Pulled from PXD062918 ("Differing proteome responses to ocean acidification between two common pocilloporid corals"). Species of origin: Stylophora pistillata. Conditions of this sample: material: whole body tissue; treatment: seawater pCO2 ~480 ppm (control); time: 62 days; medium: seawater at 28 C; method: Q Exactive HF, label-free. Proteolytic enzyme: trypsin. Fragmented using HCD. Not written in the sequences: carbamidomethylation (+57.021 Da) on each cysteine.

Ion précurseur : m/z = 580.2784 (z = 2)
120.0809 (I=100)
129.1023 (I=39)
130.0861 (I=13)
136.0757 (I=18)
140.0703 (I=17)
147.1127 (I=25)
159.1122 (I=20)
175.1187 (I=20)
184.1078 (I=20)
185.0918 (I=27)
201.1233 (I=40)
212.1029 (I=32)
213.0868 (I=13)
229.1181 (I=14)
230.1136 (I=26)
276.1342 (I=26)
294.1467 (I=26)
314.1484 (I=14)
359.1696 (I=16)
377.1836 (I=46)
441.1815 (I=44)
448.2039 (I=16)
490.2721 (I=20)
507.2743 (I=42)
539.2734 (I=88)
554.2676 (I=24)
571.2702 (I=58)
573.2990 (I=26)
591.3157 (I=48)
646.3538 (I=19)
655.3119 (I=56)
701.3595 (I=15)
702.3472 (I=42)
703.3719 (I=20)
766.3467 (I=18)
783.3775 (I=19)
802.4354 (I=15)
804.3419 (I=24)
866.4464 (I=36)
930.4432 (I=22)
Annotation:
147.1127,y1
294.1467,y2
441.1815,y3
554.2676,y4
655.3119,y5
783.3775,y6
930.4432,y7
230.1136,b2
377.1836,b3
129.1023,y1-H2O
130.0861,y1-NH3
490.2721,y4-CH4SO
591.3157,y5-CH4SO
766.3467,y6-NH3
866.4464,y7-CH4SO
212.1029,b2-H2O
213.0868,b2-NH3
359.1696,b3-H2O
701.3595,b6-H2O
702.3472,b6-NH3
571.2702,p-H2O^2+
276.1342,FQ internal
120.0809,imm(F)
Proposed peptide: QTFQTIM[+15.9949]M[+15.9949]K
Chance of being right: 0.99
Modified residues: oxidation on M7 and oxidation on M8; Theoretical neutral mass: 1158.5413 Da; Explained intensity: 64%; Cleavages seen: 7 of 8; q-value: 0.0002; Protein: cGMP-dependent protein kinase (Prkg1, A0A2B4SR44); Measured neutral mass: 1158.542 Da; Residues the ladder does not order: Q1-T2